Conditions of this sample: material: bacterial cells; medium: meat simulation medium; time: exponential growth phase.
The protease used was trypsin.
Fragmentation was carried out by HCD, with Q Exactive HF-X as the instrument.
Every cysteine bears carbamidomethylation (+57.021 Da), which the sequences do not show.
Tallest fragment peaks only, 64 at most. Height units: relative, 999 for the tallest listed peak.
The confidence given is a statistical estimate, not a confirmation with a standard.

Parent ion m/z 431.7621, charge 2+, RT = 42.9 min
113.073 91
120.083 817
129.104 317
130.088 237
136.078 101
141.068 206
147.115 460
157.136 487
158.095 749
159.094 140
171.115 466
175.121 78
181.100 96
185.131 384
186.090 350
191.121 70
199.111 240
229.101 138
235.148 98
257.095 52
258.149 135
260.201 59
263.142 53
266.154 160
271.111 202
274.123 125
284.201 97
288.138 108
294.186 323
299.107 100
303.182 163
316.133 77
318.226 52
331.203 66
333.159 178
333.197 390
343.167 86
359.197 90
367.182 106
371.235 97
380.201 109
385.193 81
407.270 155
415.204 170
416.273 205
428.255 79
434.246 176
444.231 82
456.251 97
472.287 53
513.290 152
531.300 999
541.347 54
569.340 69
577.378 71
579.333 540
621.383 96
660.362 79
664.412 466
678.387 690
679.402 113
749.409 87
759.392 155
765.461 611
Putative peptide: PTSGILFK
Chance of being right: 99%
PTMs: none; Explained intensity: 37%; Cleavages seen: 7 of 7; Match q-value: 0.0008; Protein: ABC transporter permease (oppC, A0A1D2KNP5); Residues: 242-249; Taxon: Brochothrix thermosphacta; Order not shown by the fragments: none
Peak annotations: imm(F) (120.083); y1-18 (129.104); y1-17 (130.088); y1 (147.115); a2 (171.115); b2-18 (181.100); b2 (199.111); a3 (258.149); int. GIL (284.201); y2 (294.186); b4 (343.167); int. TSGI (359.197); int. SGIL (371.235); y3 (407.270); a5 (428.255); b5 (456.251); b6 (569.340); y5 (577.378); y6 (664.412); y7 (765.461)